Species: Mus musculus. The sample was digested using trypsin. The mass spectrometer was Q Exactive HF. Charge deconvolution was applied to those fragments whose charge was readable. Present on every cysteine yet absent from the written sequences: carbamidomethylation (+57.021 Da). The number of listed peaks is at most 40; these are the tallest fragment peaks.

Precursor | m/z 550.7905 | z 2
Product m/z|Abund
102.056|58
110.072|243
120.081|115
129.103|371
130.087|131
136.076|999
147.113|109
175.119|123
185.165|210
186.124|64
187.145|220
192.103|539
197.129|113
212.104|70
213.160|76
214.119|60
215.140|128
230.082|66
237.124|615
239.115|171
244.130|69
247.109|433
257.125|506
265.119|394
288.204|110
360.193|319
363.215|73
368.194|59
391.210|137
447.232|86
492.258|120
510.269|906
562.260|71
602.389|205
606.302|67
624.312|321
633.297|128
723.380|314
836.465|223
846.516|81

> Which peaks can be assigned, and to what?
mz,ion
257.125,y2
510.269,y5
624.312,y6
723.380,y7
836.465,y8
265.119,b2
102.056,y1-H2O
239.115,y2-H2O
492.258,y5-H2O
606.302,y6-H2O
247.109,b2-H2O
360.193,b3-H2O
237.124,a2
185.165,internal IV-CO
186.124,internal VN-CO
187.145,internal TI-CO
197.129,internal TI-H2O
212.104,internal NP
213.160,internal IV
214.119,internal VN
215.140,internal TI
368.194,internal VNPG
391.210,internal PGVH
110.072,imm(H)
136.076,imm(Y)

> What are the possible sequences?
#1 YTIVNPGVHT, very high, 99%

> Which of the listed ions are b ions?
b2.

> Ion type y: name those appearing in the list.
y2, y5, y6, y7 and y8.